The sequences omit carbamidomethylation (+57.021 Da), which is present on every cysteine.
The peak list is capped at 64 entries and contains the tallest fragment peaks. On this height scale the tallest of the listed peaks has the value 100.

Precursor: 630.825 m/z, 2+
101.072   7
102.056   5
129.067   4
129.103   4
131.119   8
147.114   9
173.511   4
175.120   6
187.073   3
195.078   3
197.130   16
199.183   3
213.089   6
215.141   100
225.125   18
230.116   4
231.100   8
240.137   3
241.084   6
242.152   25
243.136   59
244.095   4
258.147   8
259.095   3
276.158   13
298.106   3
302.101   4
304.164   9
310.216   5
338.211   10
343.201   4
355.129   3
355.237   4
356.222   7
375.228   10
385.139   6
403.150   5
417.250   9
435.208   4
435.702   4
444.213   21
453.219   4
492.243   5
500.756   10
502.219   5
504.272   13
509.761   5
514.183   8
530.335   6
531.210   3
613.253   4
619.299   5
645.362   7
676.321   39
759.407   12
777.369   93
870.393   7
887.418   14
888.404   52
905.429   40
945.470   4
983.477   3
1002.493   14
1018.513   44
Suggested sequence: EIIQTGDEVEK - firm
Modified residues: none | Elemental formula: C53H89N13O22 | Monoisotopic mass: 1259.6245 Da | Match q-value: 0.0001 | Neutral mass: 1259.635 Da
Peak assignments: y1 (147.114); y2 (276.158); y3 (375.228); y4 (504.272); y5 (619.299); y6 (676.321); y7 (777.369); y8 (905.429); y8(2+) (453.219); y9 (1018.513); y9(2+) (509.761); b2 (243.136); b3 (356.222); y1-H2O (129.103); y2-H2O (258.147); y8-H2O (887.418); y8-NH3 (888.404); y8-H2O(2+) (444.213); y9-H2O(2+) (500.756); b2-H2O (225.125); b3-H2O (338.211); a1 (102.056); a2 (215.141); int(QT) (230.116); int(IQ) (242.152); int(GDE) (302.101); int(IQT) (343.201); int(IIQ) (355.237); int(TGDE) (403.150); immonium Q (101.072)

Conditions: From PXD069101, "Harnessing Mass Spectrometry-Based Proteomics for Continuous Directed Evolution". The biological material was derived from Saccharomyces cerevisiae. Experimental condition: method: nano C18 LC, Orbitrap Fusion DDA, label-free. Digestion of the proteins employed trypsin. These are HCD spectra.